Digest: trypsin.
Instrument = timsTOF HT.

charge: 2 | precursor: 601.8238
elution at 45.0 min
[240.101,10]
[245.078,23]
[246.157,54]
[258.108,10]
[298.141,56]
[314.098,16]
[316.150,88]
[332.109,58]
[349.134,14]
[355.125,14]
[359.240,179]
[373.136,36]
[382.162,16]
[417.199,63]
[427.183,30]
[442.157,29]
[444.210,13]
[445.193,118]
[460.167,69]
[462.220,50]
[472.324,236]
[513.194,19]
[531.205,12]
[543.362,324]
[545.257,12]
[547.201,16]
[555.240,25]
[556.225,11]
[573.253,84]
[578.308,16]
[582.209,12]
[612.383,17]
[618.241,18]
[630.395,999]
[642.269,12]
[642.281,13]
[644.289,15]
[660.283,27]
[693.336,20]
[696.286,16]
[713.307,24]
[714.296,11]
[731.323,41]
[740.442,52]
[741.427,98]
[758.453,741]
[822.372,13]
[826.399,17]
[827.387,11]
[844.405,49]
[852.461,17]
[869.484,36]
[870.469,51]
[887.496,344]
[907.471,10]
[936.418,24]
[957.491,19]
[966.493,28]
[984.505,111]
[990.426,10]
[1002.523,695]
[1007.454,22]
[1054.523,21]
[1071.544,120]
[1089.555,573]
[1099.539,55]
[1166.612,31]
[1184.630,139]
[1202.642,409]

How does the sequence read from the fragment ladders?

Precursor: m/z 601.8238; charge: 2+; neutral mass: 1201.633 Da.

Here is the y series, read from the C-terminus and starting from water plus a proton (19.018):
y2 246.157: +227.139 = a mass that would fit A + R, or L/I + N, or Q + V
y3 359.240: +113.083 = L/I
y4 472.324: +113.084 = L/I
y5 543.362: +71.038 = A
y6 630.395: +87.033 = S
y7 758.453: +128.058 = Q
y8 887.496: +129.043 = E
y9 1002.523: +115.027 = D
y10 1089.555: +87.032 = S
What is left from the last y ion to MH+: 113.09 = L/I

b series, read from the N-terminus, beginning at a proton (1.007):
b? 316.150: +315.143 = an unresolved gap
b? 445.193: +129.043 = E
b? 573.253: +128.060 = Q
b? 660.283: +87.030 = S
b? 731.323: +71.040 = A
b? 844.405: +113.082 = L/I
b? 957.491: +113.086 = L/I
MH+ minus water minus the last b ion: 227.14 = a mass that would fit A + R, or L/I + N, or Q + V

Partial sequence: LSDEQSALL<227.139>. L stands for leucine or isoleucine, which have the same mass.

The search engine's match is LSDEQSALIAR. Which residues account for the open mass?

AR accounts for the 227.139 gap (calc. 227.138).
The peptide's calculated mass is 1201.630 Da.

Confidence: secure
Peak identities: {"int. DE": 245.078, "y2": 246.157, "int. EQ": 258.108, "b3-H2O": 298.141, "int. SDE-H2O": 314.098, "b3": 316.150, "int. SDE": 332.109, "int. DEQ-H2O": 355.125, "y3": 359.240, "int. DEQ": 373.136, "a4": 417.199, "b4-H2O": 427.183, "b4": 445.193, "int. SDEQ": 460.167, "y4": 472.324, "y5": 543.362, "a5": 545.257, "b5-H2O": 555.240, "b5-NH3": 556.225, "b5": 573.253, "y6-H2O": 612.383, "y6": 630.395, "b6-H2O": 642.269, "b6": 660.283, "b7-H2O": 713.307, "b7-NH3": 714.296, "b7": 731.323, "y7-H2O": 740.442, "y7-NH3": 741.427, "y7": 758.453, "b8-H2O": 826.399, "b8": 844.405, "y8-H2O": 869.484, "y8-NH3": 870.469, "y8": 887.496, "b9": 957.491, "y9-H2O": 984.505, "y9": 1002.523, "y10-H2O": 1071.544, "y10": 1089.555, "parent": 1202.642}